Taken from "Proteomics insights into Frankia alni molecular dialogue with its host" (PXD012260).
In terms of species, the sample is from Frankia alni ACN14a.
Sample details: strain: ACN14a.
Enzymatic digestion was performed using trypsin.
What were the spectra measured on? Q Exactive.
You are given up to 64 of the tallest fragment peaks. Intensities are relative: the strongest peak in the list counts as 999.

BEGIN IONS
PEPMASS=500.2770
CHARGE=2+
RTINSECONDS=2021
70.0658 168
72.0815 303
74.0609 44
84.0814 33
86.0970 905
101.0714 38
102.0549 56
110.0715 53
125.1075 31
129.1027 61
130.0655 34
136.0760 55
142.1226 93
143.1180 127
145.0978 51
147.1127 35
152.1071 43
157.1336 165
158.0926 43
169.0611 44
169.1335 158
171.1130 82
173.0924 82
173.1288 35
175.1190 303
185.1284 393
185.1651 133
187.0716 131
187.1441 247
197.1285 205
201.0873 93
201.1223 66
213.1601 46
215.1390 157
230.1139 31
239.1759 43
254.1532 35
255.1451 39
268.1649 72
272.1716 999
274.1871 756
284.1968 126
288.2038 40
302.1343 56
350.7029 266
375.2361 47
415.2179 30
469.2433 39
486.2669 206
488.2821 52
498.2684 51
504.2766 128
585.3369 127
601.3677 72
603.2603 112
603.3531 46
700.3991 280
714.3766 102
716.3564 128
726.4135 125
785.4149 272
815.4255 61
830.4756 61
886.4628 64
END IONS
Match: LTAEVPDVR
Match probability: 99%
Modified residues: none; Elemental formula: C43H74N12O15; Monoisotopic mass: 998.5397 Da; Precursor error: -0.2 ppm; Bonds covered: 7 of 8; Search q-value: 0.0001; Source protein: LysR family transcriptional regulator (FRAAL4426, Q0RHG0); Position in protein: 116-124; Species: Frankia alni; Observed mass: 998.539 Da; Order not fixed by the main ion series: P6-D7
Assignments: 70.0658 P immonium, 72.0815 V immonium, 74.0609 T immonium, 86.0970 L/I immonium, 102.0549 E immonium, 145.0978 TA-CO internal, 158.0926 y1-NH3, 173.0924 TA internal, 175.1190 y1, 187.1441 a2, 197.1285 b2-H2O, 201.0873 AE internal, 215.1390 b2, 268.1649 b3-H2O, 274.1871 y2, 302.1343 TAE internal, 415.2179 b4, 469.2433 y4-NH3, 486.2669 y4, 585.3369 y5, 714.3766 y6, 785.4149 y7, 886.4628 y8